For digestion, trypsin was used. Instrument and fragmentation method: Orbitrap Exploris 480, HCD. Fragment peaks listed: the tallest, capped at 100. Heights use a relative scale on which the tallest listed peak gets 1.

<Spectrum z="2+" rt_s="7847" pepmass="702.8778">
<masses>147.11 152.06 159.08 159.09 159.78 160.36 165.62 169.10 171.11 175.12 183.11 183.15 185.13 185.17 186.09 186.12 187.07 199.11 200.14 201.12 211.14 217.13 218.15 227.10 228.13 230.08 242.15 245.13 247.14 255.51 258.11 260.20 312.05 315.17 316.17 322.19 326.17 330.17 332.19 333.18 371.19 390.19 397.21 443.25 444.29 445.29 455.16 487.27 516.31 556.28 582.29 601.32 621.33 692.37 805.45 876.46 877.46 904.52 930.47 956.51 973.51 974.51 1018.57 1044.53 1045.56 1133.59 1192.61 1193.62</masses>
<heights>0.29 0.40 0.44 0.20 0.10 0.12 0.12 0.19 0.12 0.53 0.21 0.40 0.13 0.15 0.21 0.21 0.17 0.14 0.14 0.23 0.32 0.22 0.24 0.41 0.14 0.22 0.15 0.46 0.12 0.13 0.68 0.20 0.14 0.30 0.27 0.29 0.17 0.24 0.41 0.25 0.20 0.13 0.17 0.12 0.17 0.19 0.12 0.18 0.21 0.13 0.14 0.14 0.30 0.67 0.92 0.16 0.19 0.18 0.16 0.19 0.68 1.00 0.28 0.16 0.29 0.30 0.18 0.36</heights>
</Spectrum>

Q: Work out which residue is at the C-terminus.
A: It is arginine (R).

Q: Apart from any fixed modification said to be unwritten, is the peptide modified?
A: No, nothing to report.

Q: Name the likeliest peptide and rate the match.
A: SALDNVIAGLEFR 0.99

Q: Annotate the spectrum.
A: y(7)+ = 805.45, y(6)+ = 692.37, y(1)+ = 175.12, b(2)+ = 159.08, y(5)+ = 621.33, y(10)+ = 1133.59, y(2)+ = 322.19, y(9)+ = 1018.57, int. AGLE = 371.19, y(8)+ = 904.52, int. IAG = 242.15, b(6)-H2O+ = 582.29